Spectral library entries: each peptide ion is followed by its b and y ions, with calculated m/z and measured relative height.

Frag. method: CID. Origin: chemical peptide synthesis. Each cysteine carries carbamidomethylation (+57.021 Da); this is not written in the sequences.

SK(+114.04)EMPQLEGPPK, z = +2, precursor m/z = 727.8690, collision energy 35
244.166, 2 = y2
330.177, 17 = b2
341.218, 6 = y3
398.240, 24 = y4
459.220, 22 = b3
527.282, 9 = y5
563.284, 1 = y10++
590.260, 41 = b4
606.290, 7 = b10++
640.366, 8 = y6
654.816, 6 = b11++
684.353, 10 = y11++
687.313, 6 = b5
768.425, 3 = y7
815.372, 4 = b6
865.478, 100 = y8
928.456, 7 = b7
996.518, 45 = y9
1057.498, 21 = b8
1114.520, 8 = b9
1125.561, 52 = y10
1211.573, 2 = b10
1308.625, 1 = b11

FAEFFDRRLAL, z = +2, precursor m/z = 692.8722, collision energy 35
219.113, 4 = b2
314.716, 24 = y5++
316.223, 2 = y3
348.155, 8 = b3
445.764, 2 = y7++
472.324, 8 = y4
495.224, 8 = b4
519.298, 42 = y8++
535.264, 18 = b8++
583.819, 12 = y9++
591.806, 14 = b9++
619.338, 33 = y10++
627.325, 100 = b10++
628.425, 95 = y5
642.292, 4 = b5
743.452, 1 = y6
757.319, 19 = b6
890.521, 2 = y7
913.420, 5 = b7
1166.632, 2 = y9
1253.643, 1 = b10

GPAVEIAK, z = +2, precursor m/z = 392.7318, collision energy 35
147.113, 5 = y1
155.081, 28 = b2
218.150, 5 = y2
226.119, 22 = b3
280.176, 2 = y5++
315.695, 4 = y6++
325.187, 16 = b4
331.234, 16 = y3
364.221, 31 = y7++
454.230, 6 = b5
460.277, 39 = y4
559.345, 52 = y5
567.314, 5 = b6
630.382, 100 = y6
638.351, 9 = b7

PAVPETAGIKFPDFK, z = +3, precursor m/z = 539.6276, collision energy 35
169.097, 10 = b2
205.108, 1 = y3++
268.166, 18 = b3
294.181, 46 = y2
365.218, 2 = b4
391.216, 3 = y6++
409.208, 3 = y3
447.758, 4 = y7++
476.269, 5 = y8++
482.777, 12 = b10++
494.261, 9 = b5
506.261, 10 = y4
511.787, 20 = y9++
556.311, 12 = b11++
562.311, 6 = y10++
604.837, 5 = b12++
626.832, 4 = y11++
653.329, 8 = y5
662.351, 97 = b13++
666.346, 26 = b7
675.359, 100 = y12++
723.367, 4 = b8
724.893, 43 = y13++
735.885, 6 = b14++
760.411, 18 = y14++
781.424, 4 = y6
836.451, 4 = b9
951.530, 2 = y8
964.546, 4 = b10

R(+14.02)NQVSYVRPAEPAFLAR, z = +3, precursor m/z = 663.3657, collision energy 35
246.156, 2 = y2
285.167, 2 = b2
337.703, 2 = y6++
359.240, 3 = y3
402.224, 1 = y7++
413.226, 4 = b3
437.743, 1 = y8++
486.269, 5 = y9++
506.309, 4 = y4
509.283, 67 = b8++
512.294, 4 = b4
557.809, 4 = b9++
564.320, 4 = y10++
577.346, 5 = y5
593.328, 6 = b10++
599.326, 9 = b5
613.854, 4 = y11++
657.849, 100 = b11++
674.398, 52 = y6
695.385, 5 = y12++
706.376, 4 = b12++
738.902, 13 = y13++
741.894, 15 = b13++
762.389, 14 = b6
788.436, 14 = y14++
803.441, 11 = y7
815.428, 52 = b14++
852.465, 19 = y15++
861.458, 9 = b7
871.970, 35 = b15++
874.478, 6 = y8
907.489, 65 = b16++
909.487, 35 = y16++
971.531, 64 = y9
1017.559, 1 = b8

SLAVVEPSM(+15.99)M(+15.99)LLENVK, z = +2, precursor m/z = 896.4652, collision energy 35
272.160, 3 = b3
360.224, 3 = y3
371.229, 8 = b4
470.297, 9 = b5
489.267, 5 = y4
597.299, 12 = y10++
599.340, 14 = b6
602.351, 4 = y5
661.820, 3 = y11++
711.354, 10 = y12++
715.435, 2 = y6
760.889, 10 = y13++
796.407, 9 = y14++
862.470, 3 = y7
930.460, 1 = b9
1009.506, 2 = y8
1077.495, 1 = b10
1096.538, 2 = y9
1190.580, 4 = b11
1193.590, 100 = y10
1303.664, 7 = b12
1322.633, 48 = y11
1421.701, 19 = y12
1432.706, 5 = b13
1546.749, 1 = b14
1645.818, 4 = b15

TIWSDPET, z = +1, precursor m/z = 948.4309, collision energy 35
346.161, 41 = y3
401.218, 10 = b3
461.188, 12 = y4
488.250, 4 = b4
548.220, 12 = y5
603.277, 100 = b5
700.330, 5 = b6
734.299, 81 = y6
829.373, 54 = b7
847.383, 1 = y7

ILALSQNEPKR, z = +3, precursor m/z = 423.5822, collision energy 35
200.637, 1 = y3++
227.175, 12 = b2
298.213, 2 = b3
386.209, 2 = y6++
429.725, 3 = y7++
486.267, 9 = y8++
521.786, 100 = y9++
578.328, 7 = y10++

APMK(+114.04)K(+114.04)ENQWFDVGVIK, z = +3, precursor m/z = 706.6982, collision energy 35
260.197, 7 = y2
300.138, 3 = b3
315.695, 1 = y6++
359.265, 2 = y3
392.710, 1 = b5++
416.287, 11 = y4
457.232, 4 = b6++
482.269, 3 = y8++
514.253, 15 = b7++
515.355, 39 = y5
542.276, 17 = b4
546.298, 4 = y9++
578.282, 46 = b8++
603.319, 3 = y10++
630.382, 32 = y6
667.841, 2 = y11++
671.322, 40 = b9++
744.856, 10 = b10++
777.451, 100 = y7
784.413, 9 = b5
788.910, 9 = y12++
802.370, 25 = b11++
851.904, 7 = b12++
880.415, 5 = b13++
909.979, 9 = y13++
913.456, 15 = b6
929.949, 14 = b14++
963.530, 74 = y8
975.499, 21 = y14++
986.491, 17 = b15++
1024.025, 2 = y15++
1027.499, 8 = b7
1091.588, 6 = y9
1155.557, 2 = b8
1205.631, 3 = y10

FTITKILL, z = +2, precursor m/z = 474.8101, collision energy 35
245.186, 9 = y2
249.123, 43 = b2
350.752, 8 = y6++
358.270, 2 = y3
362.207, 2 = b3
401.276, 2 = y7++
409.263, 13 = b7++
463.255, 5 = b4
486.365, 9 = y4
587.413, 40 = y5
591.350, 3 = b5
700.497, 100 = y6
704.434, 17 = b6
801.544, 6 = y7
817.518, 37 = b7